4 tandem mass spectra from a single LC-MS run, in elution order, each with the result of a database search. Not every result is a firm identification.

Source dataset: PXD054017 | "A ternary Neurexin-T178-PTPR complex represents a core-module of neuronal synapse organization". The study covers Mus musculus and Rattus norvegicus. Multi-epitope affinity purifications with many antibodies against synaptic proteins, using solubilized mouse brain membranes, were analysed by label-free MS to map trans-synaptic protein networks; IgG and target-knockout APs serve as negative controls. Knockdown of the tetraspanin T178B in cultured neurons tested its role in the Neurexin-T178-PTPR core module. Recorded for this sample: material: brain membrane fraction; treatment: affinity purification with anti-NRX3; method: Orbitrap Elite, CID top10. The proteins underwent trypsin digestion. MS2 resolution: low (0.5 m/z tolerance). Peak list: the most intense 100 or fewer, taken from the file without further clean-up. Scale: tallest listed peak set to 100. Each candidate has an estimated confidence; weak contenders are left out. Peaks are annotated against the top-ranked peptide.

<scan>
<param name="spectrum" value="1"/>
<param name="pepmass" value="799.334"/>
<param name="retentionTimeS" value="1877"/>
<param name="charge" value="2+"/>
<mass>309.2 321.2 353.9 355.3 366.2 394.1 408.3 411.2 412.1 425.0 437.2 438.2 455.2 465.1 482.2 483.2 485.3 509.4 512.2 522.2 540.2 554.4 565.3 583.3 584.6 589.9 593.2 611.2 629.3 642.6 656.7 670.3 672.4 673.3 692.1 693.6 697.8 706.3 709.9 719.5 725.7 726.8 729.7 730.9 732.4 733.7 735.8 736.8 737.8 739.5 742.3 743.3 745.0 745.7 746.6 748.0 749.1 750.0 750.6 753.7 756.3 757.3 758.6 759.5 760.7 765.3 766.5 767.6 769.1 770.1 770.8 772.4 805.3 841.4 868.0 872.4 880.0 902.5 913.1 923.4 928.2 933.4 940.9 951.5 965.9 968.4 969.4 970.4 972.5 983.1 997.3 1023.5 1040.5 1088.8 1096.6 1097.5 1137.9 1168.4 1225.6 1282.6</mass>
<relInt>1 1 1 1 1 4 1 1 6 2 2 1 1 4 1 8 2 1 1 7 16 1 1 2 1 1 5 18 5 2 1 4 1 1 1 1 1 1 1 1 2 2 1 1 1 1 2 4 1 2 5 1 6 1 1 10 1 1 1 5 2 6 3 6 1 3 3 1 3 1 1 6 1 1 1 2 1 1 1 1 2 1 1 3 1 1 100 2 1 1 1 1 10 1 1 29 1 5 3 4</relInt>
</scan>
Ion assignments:
  412.1 b5-H2O
  483.2 b6-H2O
  485.3 y9++
  540.2 b7-H2O
  583.3 y5
  611.2 b8-H2O
  629.3 b8
  670.3 y6
  757.3 y7
  872.4 y8
  928.2 b11
  951.5 y9-H2O
  969.4 y9
  970.4 y9 isotope
  1040.5 y10
  1097.5 y11
  1168.4 y12
  1225.6 y13
  1282.6 y14
Match: EGEGGAGAPDSSSFS[Formyl]SK
Est. probability: 35%
Lower-ranked matches: EGEGGAGAPDSSSFSS[Formyl]K, 30%; EGEGGAGAPDSSS[Formyl]FSSK, 20%
The fragments leave the site open.
Precursor neutral mass: 1596.653 Da

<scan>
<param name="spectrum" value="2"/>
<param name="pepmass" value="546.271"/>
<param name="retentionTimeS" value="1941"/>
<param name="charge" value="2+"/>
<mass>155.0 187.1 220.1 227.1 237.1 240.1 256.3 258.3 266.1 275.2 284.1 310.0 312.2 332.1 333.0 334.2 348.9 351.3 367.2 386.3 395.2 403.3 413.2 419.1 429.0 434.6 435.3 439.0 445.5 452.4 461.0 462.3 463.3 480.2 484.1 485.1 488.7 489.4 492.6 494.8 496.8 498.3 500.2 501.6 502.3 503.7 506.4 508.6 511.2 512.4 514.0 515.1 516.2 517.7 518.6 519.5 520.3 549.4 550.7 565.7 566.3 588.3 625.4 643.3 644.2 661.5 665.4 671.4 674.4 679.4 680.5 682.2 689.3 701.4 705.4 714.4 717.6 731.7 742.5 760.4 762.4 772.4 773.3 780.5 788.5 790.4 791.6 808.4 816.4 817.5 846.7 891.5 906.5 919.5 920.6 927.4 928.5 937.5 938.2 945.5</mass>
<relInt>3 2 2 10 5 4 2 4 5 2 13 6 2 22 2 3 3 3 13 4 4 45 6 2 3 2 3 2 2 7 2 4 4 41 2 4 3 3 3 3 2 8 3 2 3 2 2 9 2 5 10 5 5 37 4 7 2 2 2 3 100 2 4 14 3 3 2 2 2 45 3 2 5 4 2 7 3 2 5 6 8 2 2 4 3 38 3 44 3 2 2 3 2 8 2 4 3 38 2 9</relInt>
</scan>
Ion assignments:
  155.0 b2
  266.1 b3-H2O
  275.2 y2
  284.1 b3
  332.1 y3
  395.2 b4-H2O
  403.3 y4
  413.2 b4
  517.7 y9++
  566.3 y5
  671.4 b6-H2O
  679.4 y6
  680.5 y6 isotope
  689.3 b6
  760.4 b7
  808.4 y7
  919.5 y8-H2O
  920.6 y8-H2O isotope
  927.4 b9-H2O
  937.5 y8
  945.5 b9
Match: GPET[Formyl]LYAGQK
Est. probability: 90%
Calculated mass: 1090.5295 Da
Precursor neutral mass: 1090.527 Da

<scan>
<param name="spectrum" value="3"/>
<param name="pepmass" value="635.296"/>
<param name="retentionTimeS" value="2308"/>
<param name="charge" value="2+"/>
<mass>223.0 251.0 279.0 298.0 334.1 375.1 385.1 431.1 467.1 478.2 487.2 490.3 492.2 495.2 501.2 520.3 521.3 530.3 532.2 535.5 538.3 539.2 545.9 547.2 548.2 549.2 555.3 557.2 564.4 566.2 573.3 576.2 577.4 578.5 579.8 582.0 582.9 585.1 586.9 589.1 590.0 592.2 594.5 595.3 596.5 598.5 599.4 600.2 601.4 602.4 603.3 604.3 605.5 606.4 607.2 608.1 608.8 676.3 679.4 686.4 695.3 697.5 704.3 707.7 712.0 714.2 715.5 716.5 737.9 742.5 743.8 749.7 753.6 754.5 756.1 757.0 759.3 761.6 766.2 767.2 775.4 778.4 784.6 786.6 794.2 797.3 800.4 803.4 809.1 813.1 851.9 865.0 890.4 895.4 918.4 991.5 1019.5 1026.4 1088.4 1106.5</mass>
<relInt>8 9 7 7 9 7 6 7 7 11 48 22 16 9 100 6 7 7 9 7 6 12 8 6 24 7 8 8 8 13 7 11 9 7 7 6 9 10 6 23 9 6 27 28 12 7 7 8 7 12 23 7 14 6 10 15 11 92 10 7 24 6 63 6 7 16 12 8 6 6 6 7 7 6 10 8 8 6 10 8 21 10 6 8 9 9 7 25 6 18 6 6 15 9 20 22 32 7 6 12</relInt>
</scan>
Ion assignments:
  251.0 b2
  334.1 b3-H2O
  467.1 b4
  490.3 y4
  501.2 y9-H2O++
  538.3 a5
  548.2 b5-H2O
  549.2 b5-H2O isotope
  566.2 b5
  686.4 y6-H2O
  704.3 y6
  803.4 y7
  895.4 b8
  918.4 y8
  1019.5 y9
  1088.4 y10-H2O
  1106.5 y10
Match: YSTDVS[Formyl]VDEVK
Est. probability: 85%
Calculated mass: 1268.5772 Da
Precursor neutral mass: 1268.577 Da

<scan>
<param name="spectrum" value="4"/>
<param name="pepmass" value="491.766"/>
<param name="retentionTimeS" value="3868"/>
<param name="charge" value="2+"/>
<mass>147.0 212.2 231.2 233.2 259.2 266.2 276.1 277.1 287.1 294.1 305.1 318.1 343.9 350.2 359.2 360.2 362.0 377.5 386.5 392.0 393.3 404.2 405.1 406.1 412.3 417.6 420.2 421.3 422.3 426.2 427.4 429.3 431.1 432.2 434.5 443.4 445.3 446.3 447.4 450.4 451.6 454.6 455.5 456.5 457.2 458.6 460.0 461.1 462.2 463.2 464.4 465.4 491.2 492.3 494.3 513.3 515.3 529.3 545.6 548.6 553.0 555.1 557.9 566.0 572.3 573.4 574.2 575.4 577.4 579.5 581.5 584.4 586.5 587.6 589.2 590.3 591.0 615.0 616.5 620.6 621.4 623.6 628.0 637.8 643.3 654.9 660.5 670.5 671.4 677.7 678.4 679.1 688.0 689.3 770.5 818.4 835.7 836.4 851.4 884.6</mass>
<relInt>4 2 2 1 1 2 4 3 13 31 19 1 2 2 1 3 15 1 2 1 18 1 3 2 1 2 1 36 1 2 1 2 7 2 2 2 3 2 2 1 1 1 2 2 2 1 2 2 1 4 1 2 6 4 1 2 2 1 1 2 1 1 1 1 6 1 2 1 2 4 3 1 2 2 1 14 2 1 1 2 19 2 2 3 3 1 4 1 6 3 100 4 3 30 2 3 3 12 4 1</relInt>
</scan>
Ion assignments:
  147.0 y1
  276.1 y2-H2O
  287.1 b2-H2O
  294.1 y2
  305.1 b2
  362.0 b3
  393.3 y3
  421.3 y7++
  463.2 a4
  572.3 b5-H2O
  573.4 b5-H2O isotope
  590.3 b5
  621.4 y5
  671.4 b6-H2O
  678.4 y6
  689.3 b6
  818.4 b7-H2O
  836.4 b7
Match: [Formyl]-IYGEVVFK
Est. probability: 80%
Precursor neutral mass: 981.517 Da